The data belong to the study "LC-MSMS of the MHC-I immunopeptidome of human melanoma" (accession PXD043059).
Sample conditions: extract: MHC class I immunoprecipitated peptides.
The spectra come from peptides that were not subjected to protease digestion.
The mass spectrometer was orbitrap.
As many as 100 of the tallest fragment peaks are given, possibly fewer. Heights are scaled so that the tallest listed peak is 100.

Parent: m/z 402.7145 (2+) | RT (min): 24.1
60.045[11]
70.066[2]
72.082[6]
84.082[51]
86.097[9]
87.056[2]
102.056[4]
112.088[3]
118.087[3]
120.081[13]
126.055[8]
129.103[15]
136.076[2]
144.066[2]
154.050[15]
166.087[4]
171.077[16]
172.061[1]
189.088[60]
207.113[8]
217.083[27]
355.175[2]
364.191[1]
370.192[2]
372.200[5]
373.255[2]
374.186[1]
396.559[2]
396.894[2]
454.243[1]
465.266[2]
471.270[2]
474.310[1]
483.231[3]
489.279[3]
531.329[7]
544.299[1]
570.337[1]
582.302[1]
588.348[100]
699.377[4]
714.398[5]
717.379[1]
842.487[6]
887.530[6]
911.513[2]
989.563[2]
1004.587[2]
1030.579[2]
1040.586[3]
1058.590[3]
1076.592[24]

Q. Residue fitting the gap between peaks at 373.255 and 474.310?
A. The distance between the peaks is 101.055, which fits the residue mass of threonine (T), 101.048.

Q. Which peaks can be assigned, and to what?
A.
- 60.045: a1
- 72.082: imm V
- 102.056: imm E
- 112.088: imm R-NH3
- 118.087: y1
- 189.088: a2
- 217.083: b2
- 372.200: internal-GGTR
- 373.255: y3
- 474.310: y4
- 531.329: y5
- 570.337: y6-H2O
- 588.348: y6
- 699.377: y7-H2O
- 717.379: y7

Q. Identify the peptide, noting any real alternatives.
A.
  SEGGTRVV [high, 99%]

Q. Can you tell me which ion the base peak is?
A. At m/z 588.348 the ion is y6, which denotes the last 6 residues (GGTRVV), charge 1+.